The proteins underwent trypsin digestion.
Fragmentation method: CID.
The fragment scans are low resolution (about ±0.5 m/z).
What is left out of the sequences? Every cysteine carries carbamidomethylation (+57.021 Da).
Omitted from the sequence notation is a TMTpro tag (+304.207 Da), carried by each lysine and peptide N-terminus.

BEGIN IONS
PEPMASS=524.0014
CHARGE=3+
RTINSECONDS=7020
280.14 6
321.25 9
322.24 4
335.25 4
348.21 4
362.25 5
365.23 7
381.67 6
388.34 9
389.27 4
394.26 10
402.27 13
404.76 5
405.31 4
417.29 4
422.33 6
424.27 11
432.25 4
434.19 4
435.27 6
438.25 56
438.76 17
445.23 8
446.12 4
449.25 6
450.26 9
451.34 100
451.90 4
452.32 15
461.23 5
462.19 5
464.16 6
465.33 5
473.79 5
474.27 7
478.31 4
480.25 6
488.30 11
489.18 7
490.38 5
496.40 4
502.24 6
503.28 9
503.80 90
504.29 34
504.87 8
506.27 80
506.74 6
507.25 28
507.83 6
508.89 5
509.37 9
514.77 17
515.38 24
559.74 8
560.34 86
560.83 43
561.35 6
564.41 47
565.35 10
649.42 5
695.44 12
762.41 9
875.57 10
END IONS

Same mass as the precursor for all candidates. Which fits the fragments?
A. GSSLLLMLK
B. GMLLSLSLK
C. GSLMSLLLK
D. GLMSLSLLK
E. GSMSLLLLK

Best fit: A
Looking at matched b and y ions, we get 12 for A, 3 for B, 6 for C, 3 for D and 6 for E.

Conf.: high
Ion assignments:
362.25: b1
404.76: y4(2+)
438.25: b6(2+)
449.25: b2
451.34: y1
503.80: b7(2+)
560.34: b8(2+)
564.41: y2
565.35: y2 isotope
649.42: b4
695.44: y3
762.41: b5
875.57: b6